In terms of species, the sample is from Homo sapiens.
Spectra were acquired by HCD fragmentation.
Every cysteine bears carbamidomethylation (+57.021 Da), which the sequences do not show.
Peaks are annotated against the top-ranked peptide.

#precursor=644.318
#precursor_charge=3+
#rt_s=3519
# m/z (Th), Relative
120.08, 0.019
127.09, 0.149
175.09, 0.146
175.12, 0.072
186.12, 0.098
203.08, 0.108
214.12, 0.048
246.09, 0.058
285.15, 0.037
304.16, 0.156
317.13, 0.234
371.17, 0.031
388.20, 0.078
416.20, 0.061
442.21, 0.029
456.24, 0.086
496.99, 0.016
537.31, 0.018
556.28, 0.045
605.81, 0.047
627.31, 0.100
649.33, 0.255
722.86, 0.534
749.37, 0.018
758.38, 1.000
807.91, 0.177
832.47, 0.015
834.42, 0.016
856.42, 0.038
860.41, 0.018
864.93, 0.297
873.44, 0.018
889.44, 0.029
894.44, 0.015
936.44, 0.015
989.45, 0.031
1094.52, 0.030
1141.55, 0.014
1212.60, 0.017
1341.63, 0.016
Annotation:
y1 +R 175.12
y2 +E 304.16
y5 +PPE 627.31
y8^2+ +GAR 456.24
y10^2+ +AE 556.28
y11^2+ +V 605.81
y12^2+ +S 649.33
y13^2+ +F 722.86
y14^2+ +A 758.38
y15^2+ +V 807.91
y16^2+ +N 864.93
b2 +AM 203.08
b3 +N 317.13
b4 +V 416.20
y8-NH3 894.44
y10-NH3 1094.52
y14-H2O^2+ 749.37
y16-NH3^2+ 856.42
a2 175.09
a4 388.20
int(NV-CO) 186.12
int(NV) 214.12
int(MN) 246.09
int(NVA) 285.15
imm F 120.08
Candidate sequences:
  AMNVAFSVAEGARPPEER: 99%
Modifications: none
Theoretical neutral mass: 1929.9367 Da
Bond coverage: 11 of 17
Precursor neutral mass: 1929.932 Da
Order taken from the database: A1-M2, A9-E10, G11-R13, P14-E16